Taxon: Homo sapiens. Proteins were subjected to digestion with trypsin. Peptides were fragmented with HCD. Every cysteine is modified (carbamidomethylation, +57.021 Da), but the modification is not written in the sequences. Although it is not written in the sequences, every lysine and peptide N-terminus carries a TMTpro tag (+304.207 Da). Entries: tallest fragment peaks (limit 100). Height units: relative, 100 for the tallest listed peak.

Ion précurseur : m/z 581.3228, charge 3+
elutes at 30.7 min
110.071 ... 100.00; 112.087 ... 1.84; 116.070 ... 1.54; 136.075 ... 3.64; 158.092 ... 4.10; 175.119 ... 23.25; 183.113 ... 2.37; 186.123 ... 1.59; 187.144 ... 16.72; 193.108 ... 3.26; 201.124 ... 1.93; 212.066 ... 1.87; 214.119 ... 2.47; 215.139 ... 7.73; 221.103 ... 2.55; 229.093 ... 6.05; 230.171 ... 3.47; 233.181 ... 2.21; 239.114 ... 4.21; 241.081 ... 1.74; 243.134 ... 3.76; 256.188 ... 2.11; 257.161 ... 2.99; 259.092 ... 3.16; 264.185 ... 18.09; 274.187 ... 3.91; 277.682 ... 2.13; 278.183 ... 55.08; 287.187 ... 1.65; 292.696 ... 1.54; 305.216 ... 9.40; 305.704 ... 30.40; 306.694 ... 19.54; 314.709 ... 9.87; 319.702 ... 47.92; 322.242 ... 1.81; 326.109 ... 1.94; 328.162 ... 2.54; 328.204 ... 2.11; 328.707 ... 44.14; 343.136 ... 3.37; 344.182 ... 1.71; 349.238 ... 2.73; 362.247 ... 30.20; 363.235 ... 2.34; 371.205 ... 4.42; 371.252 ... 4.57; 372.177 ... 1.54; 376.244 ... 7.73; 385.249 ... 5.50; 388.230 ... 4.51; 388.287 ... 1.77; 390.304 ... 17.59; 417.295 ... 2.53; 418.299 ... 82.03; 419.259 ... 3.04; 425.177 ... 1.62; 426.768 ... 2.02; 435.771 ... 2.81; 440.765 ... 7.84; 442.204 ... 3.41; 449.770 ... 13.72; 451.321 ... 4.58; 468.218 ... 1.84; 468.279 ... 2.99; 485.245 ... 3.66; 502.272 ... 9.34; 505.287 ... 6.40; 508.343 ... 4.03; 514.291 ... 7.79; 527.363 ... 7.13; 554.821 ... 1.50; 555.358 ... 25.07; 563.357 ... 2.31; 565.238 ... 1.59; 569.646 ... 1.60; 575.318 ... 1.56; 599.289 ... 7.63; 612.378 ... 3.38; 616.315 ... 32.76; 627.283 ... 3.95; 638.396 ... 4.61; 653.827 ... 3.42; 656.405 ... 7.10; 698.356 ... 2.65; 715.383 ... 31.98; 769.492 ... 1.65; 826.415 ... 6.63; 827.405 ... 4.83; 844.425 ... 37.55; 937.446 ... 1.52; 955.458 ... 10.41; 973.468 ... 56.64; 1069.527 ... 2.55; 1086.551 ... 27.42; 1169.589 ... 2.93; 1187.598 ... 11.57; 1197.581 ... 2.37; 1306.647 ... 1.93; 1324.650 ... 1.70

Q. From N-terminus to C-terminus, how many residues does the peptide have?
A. It contains 12 residues.

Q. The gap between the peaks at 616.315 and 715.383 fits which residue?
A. Subtraction gives 99.068, which matches the residue mass of valine (V) (99.068).

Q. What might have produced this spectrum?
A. LHTLEEVNNNVR
Match probability: 0.99

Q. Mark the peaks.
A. y1 = 175.119; y2 = 274.187; y3 = 388.230; y4 = 502.272; y5 = 616.315; y6 = 715.383; y7 = 844.425; y8 = 973.468; y9 = 1086.551; y10 = 1187.598; y11 = 1324.650; b1 = 418.299; b2 = 555.358; b2²⁺ = 278.183; b3 = 656.405; b3²⁺ = 328.707; b4 = 769.492; b4²⁺ = 385.249; b5²⁺ = 449.770; b6²⁺ = 514.291; y1-NH3 = 158.092; y2-NH3 = 257.161; y3-NH3 = 371.205; y4-NH3 = 485.245; y5-NH3 = 599.289; y6-NH3 = 698.356; y7-H2O = 826.415; y7-NH3 = 827.405; y8-H2O = 955.458; y9-NH3 = 1069.527; y10-H2O = 1169.589; y11-H2O = 1306.647; y11-H2O²⁺ = 653.827; b3-H2O = 638.396; b3-H2O²⁺ = 319.702; b4-H2O²⁺ = 376.244; b5-H2O²⁺ = 440.765; b6-H2O²⁺ = 505.287; b7-H2O²⁺ = 554.821; a1 = 390.304; a2 = 527.363; precursor-H2O³⁺ = 575.318; VN-CO internal = 186.123; TL-CO internal = 187.144; VN internal = 214.119; TL internal = 215.139; HT-H2O internal = 221.103; NN internal = 229.093; HT internal = 239.114; EE-H2O internal = 241.081; LE internal = 243.134; EE internal = 259.092; VNN internal = 328.162; NNN internal = 343.136; TLE internal = 344.182; LEE internal = 372.177; VNNN internal = 442.204; immonium H = 110.071; immonium R-NH3 = 112.087; whole tag = 305.216